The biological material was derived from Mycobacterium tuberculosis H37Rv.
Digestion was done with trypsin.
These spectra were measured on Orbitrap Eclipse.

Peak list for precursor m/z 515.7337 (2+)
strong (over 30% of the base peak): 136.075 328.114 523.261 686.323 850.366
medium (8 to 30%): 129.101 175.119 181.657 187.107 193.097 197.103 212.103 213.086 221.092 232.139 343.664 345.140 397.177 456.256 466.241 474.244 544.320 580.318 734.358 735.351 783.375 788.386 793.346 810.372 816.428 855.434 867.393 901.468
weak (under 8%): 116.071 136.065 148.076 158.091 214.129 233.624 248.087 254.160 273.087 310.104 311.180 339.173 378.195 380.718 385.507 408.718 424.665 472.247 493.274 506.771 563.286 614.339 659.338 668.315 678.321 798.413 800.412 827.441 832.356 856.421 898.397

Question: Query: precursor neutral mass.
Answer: First m/z − 1.00728, then × 2: 1029.453 Da.

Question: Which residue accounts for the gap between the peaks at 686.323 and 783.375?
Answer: The two peaks differ by 97.052; this matches proline (P), residue mass 97.053.

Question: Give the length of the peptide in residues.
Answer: 9 residues in total.

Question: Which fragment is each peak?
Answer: y2 +ND at 248.087; y3 +P at 345.140; y7 at 810.372; y8 +G at 867.393; b2 +YG at 221.092; b4 +PR at 474.244; b6 +PD at 686.323; b6++ at 343.664; b7 +P at 783.375; y3-NH3 at 328.114; y7-NH3 at 793.346; y7-NH3++ at 397.177; y8-NH3 at 850.366; b6-H2O at 668.315; a2 at 193.097; internal PN at 212.103; internal PD at 213.086; internal PR at 254.160; internal GPR at 311.180; internal PRPD at 466.241; immonium Y at 136.075

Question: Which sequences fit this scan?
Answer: YGPRPDPND
Match probability: 99%